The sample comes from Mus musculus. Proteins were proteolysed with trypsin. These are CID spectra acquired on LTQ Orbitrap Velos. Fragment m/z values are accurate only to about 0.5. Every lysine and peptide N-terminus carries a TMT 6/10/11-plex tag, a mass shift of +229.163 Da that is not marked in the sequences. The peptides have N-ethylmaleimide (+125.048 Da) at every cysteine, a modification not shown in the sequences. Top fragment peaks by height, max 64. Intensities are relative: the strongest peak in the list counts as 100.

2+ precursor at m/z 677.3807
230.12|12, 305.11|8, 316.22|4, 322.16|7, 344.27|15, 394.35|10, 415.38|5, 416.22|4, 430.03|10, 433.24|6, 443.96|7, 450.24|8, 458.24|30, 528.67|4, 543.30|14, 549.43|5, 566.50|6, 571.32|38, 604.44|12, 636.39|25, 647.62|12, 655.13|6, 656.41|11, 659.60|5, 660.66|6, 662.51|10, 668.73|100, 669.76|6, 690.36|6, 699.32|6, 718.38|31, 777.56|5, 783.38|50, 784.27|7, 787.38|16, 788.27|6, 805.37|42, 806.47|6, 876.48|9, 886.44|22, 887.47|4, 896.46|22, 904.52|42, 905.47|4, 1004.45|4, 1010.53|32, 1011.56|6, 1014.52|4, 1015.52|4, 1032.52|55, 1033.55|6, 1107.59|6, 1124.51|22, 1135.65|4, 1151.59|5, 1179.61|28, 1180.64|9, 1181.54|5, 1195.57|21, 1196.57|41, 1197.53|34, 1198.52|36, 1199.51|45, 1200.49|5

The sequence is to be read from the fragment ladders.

Precursor m/z 677.3807 at 2+ works out to 1352.747 Da neutral mass.

Reading from the C-terminal end, the y series starts at water plus a proton (19.018):
y2 322.16: +303.14 = maybe F + R, or M(+15.99) + R; order not shown
y3 450.24: +128.08 = Q
y4 549.43: +99.19 = V
y5 636.39: +86.96 = S
y6 783.38: +146.99 = F
y7 896.46: +113.08 = L/I
y8 1010.53: +114.07 = N
Gap between the last y ion and the whole peptide (MH+): 343.22 = N with the terminal +229.16

The b-ion series, read from the N-terminus, with a start of 1.007 (one proton):
b1 344.27: +343.26 = N with the terminal +229.16
b2 458.24: +113.97 = N
b3 571.32: +113.08 = L/I
b4 718.38: +147.06 = F
b5 805.37: +86.99 = S
b6 904.52: +99.15 = V
b7 1032.52: +128.00 = Q
b8 1179.61: +147.09 = F
Beyond the last b ion, up to the whole peptide (MH+, less water): 156.13 = R

Matched peptide: NNLFSVQFR. Calculated mass: 1352.740 Da. Telling L from I takes more than these masses.

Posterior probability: 99%
Interpreted peaks:
322.16 → y2
450.24 → y3
549.43 → y4
636.39 → y5
783.38 → y6
896.46 → y7
1010.53 → y8
344.27 → b1
458.24 → b2
571.32 → b3
718.38 → b4
805.37 → b5
904.52 → b6
1032.52 → b7
1179.61 → b8
305.11 → y2-NH3
433.24 → y3-NH3
787.38 → b5-H2O
886.44 → b6-H2O
1014.52 → b7-H2O
316.22 → a1
543.30 → a3
690.36 → a4
876.48 → a6
1151.59 → a8
668.73 → precursor-H2O(2+)
784.27 → y6 13C
788.27 → b5-H2O 13C
806.47 → b5 13C
905.47 → b6 13C
1011.56 → y8 13C
1033.55 → b7 13C
1180.64 → b8 13C